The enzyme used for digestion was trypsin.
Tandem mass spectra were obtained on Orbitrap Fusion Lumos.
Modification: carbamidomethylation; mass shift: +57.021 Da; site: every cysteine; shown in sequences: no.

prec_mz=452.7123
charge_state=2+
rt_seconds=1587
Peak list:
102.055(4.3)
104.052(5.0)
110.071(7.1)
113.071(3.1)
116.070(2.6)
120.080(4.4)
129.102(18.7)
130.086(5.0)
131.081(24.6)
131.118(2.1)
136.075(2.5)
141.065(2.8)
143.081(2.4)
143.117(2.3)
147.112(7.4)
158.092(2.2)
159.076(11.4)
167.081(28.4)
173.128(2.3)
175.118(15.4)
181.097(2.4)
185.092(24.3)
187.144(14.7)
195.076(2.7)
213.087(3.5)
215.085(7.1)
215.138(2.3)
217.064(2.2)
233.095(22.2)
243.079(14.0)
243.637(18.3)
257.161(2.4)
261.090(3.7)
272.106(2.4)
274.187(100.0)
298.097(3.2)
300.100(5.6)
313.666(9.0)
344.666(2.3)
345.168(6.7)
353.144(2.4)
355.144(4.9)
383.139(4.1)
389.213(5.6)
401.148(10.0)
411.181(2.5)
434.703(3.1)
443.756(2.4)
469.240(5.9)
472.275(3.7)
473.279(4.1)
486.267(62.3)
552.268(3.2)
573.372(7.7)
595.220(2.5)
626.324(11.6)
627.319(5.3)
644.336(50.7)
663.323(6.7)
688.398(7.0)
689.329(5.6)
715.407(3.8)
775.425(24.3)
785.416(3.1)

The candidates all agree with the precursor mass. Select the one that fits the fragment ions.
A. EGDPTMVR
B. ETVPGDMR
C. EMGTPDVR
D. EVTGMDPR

C. Matching the b and y ions to the spectrum gives 2 for A, 1 for B, 7 for C and 1 for D.

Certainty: firm
What each peak is: a1 102.055; immonium M 104.052; GT-CO internal 131.081; GT-H2O internal 141.065; y1-NH3 158.092; GT internal 159.076; y1 175.118; PD-CO internal 185.092; PD internal 213.087; a2 233.095; b2-H2O 243.079; y4++ 243.637; y2-NH3 257.161; b2 261.090; y2 274.187; b3-H2O 300.100; y6-H2O++ 313.666; y3 389.213; b4-H2O 401.148; y4-NH3 469.240; y4 486.267; y6-H2O 626.324; y6 644.336